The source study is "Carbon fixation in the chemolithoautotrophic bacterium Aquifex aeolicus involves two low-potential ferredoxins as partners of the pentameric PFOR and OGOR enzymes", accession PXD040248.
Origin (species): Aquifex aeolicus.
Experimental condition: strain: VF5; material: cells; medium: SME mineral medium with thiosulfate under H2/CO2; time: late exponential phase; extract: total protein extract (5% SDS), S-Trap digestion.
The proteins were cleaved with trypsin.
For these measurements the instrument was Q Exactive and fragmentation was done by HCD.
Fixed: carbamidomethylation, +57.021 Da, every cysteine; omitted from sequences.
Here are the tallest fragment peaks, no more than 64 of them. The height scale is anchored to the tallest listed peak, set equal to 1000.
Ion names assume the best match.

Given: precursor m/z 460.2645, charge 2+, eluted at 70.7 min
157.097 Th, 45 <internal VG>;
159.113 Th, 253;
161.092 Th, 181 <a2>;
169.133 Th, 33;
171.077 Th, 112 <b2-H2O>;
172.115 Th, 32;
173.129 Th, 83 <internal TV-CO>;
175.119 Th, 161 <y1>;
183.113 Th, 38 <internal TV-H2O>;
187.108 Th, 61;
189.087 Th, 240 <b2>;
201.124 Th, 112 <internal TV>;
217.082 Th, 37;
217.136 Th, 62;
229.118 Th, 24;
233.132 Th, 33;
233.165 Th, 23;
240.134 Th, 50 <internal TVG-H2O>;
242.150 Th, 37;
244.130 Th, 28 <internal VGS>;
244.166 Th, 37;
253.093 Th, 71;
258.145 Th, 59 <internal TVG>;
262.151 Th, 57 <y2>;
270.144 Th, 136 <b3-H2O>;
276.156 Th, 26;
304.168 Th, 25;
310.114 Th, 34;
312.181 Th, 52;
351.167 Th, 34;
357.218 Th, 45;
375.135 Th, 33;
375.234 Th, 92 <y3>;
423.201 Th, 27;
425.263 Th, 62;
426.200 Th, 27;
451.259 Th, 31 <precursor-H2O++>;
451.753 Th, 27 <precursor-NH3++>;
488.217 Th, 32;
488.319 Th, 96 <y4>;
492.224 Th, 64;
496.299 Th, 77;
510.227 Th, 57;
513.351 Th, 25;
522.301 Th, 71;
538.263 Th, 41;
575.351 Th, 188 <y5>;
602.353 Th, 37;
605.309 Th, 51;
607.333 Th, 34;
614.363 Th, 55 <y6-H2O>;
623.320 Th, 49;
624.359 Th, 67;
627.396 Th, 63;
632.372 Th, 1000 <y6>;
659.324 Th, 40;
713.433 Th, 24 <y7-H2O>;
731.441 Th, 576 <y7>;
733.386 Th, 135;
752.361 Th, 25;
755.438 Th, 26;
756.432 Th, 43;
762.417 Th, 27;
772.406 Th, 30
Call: STVGSLLSR
How sure: confident, 99%
Chemical formula: C38H70N12O14; Calculated monoisotopic mass: 918.5134 Da; Precursor error: +1.1 ppm; Backbone bonds with an ion: 7 of 8; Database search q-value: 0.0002; Stretches of unproven order: S1-T2